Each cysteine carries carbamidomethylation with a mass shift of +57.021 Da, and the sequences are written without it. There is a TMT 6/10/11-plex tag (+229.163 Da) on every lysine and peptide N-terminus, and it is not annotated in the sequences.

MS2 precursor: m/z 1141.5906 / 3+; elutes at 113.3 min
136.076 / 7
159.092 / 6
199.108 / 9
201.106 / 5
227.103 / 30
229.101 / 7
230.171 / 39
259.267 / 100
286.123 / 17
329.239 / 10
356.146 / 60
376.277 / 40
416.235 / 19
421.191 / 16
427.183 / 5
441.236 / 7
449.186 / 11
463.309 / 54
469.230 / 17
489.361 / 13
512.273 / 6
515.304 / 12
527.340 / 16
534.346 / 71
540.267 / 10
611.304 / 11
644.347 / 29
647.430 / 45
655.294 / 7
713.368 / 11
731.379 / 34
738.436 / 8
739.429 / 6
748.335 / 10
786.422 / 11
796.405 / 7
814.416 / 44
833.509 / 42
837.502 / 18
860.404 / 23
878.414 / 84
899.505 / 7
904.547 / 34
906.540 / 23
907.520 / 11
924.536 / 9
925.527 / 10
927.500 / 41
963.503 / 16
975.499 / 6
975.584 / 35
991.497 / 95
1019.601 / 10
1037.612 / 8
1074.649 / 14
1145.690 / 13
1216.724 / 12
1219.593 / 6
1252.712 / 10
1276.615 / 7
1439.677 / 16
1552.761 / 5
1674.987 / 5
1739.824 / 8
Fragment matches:
* 376.28 = y1+ +K
* 463.31 = y2+ +S
* 534.35 = y3+ +A
* 647.43 = y4+ +L
* 833.51 = y5+ +W
* 904.55 = y6+ +A
* 975.58 = y7+ +A
* 1074.65 = y8+ +V
* 1145.69 = y9+ +A
* 1216.72 = y10+ +A
* 416.24 = b2+ +AD
* 515.30 = b3+ +V
* 644.35 = b4+ +E
* 731.38 = b5+ +S
* 878.41 = b6+ +M[+15.9949]
* 991.50 = b7+ +I
* 1219.59 = b9+ +PM
* 1276.62 = b10+ +G
* 1439.68 = b11+ +Y
* 1552.76 = b12+ +I
* 927.50 = y16-NH3++
* 713.37 = b5-H2O+
* 814.42 = b6-CH4SO+
* 860.40 = b6-H2O+
* 963.50 = a7+
* 199.11 = EP-CO internal
* 201.11 = PM-CO internal
* 227.10 = EP internal
* 229.10 = PM internal
* 286.12 = PMG internal
* 356.15 = EPE internal
* 449.19 = PMGY internal
* 469.23 = PEEI internal
* 540.27 = PEEIA internal
* 611.30 = PEEIAA internal
* 136.08 = imm(Y)
* 159.09 = imm(W)
* 230.17 = tag ion
Best candidate: ADVESM[+15.9949]IPMGYIGEPEEIAAVAAWLASK
Reliability: 0.99
Mods: oxidation on M6 | Bond coverage: 20 of 27 | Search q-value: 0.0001 | Protein's organism: Bacillus subtilis

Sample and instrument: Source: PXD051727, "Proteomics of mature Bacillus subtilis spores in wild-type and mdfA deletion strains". Material from Bacillus subtilis PY79 was analysed. The sample: strain: PY79; material: mature spores; extract: high pH reversed-phase peptide fraction; fraction: 5. The peptides come from proteins digested with trypsin. Instrument = Orbitrap Fusion.